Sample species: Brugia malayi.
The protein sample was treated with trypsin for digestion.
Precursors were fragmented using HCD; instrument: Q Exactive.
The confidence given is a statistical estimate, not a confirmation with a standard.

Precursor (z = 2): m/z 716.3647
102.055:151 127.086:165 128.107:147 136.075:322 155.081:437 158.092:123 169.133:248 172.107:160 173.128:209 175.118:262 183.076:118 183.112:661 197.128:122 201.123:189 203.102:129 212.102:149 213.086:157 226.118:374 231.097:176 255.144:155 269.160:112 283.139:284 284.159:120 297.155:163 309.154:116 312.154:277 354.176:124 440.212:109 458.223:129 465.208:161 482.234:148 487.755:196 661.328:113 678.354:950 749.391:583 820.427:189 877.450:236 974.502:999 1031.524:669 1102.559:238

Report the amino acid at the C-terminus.
Arginine (R)

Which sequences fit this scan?
VTEAGPGAAPVSGYR (confidence 0.99)

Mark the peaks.
imm(E) = 102.055, internal GP-CO = 127.086, imm(Y) = 136.075, internal GP = 155.081, y1-NH3 = 158.092, internal PV-CO = 169.133, a2 = 173.128, y1 = 175.118, b2-H2O = 183.112, internal PV = 197.128, b2 = 201.123, internal TE-CO = 203.102, internal GPG = 212.102, internal TE-H2O = 213.086, internal AGP = 226.118, internal TE = 231.097, internal AGPG = 283.139, internal PVS = 284.159, internal PGAA = 297.155, b3-H2O = 312.154, b5-H2O = 440.212, b5 = 458.223, y4-NH3 = 465.208, y4 = 482.234, y10^2+ = 487.755, y6-NH3 = 661.328, y6 = 678.354, y7 = 749.391, y8 = 820.427, y9 = 877.450, y10 = 974.502, y11 = 1031.524, y12 = 1102.559